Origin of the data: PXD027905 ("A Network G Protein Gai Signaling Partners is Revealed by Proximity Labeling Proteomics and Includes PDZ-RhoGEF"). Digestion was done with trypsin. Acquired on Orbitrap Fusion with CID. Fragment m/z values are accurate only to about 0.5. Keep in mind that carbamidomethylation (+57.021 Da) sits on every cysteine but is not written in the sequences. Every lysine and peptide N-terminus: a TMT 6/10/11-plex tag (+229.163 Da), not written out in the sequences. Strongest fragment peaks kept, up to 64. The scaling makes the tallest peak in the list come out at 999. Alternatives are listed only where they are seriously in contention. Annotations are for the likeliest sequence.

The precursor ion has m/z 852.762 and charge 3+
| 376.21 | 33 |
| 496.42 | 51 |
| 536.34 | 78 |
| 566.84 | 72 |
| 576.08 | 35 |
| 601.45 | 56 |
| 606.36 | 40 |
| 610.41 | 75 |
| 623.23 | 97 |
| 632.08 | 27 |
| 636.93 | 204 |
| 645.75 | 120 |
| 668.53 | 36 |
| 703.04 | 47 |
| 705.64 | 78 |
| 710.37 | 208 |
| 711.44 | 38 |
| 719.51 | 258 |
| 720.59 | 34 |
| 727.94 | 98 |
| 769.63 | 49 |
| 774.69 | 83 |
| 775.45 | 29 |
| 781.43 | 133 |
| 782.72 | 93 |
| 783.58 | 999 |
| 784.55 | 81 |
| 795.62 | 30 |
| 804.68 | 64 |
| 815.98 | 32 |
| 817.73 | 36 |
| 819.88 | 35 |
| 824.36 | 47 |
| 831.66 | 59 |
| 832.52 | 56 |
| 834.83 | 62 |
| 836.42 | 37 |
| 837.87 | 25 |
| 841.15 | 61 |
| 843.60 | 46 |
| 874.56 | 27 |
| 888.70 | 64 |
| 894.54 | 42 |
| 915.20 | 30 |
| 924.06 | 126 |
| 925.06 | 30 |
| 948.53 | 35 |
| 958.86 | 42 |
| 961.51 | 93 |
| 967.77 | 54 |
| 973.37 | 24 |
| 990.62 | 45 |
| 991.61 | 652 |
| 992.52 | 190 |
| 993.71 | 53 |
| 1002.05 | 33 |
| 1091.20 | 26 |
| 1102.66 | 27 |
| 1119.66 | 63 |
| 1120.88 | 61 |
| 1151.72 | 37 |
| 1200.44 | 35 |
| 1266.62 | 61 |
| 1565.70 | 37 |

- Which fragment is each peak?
  376.21 y1 +K; 536.34 y2 +C; 623.23 y3 +S; 710.37 y4 +S; 781.43 y5 +A; 894.54 y6 +I; 991.61 y7 +P; 496.42 y7^2+; 1119.66 y8 +Q; 1266.62 y9 +F; 824.36 b5; 961.51 b6 +H; 566.84 b8^2+ +GN; 610.41 b9^2+ +S; 645.75 b10^2+ +A; 719.51 b11^2+ +F; 1565.70 b12 +Q; 783.58 b12^2+; 888.70 b14^2+ +PI; 924.06 b15^2+ +A; 1091.20 b18^2+ +SSC; 606.36 y3-NH3; 1102.66 y8-NH3; 636.93 b10-H2O^2+; 1002.05 b17-H2O^2+; 774.69 b12-H2O^2+ or b12-NH3^2+; 711.44 y4 isotope; 992.52 y7 isotope

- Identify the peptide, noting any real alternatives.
  1) VTFCSHGNSAFQPIASSCK [0.99]

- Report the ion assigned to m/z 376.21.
  The peak at m/z 376.21 is assigned to y1, which represents the last residue (K), charge 1+.

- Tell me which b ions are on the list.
  b5, b6, b8, b9, b10, b11, b12, b14, b15 and b18.

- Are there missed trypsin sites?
  Missed cleavages: none.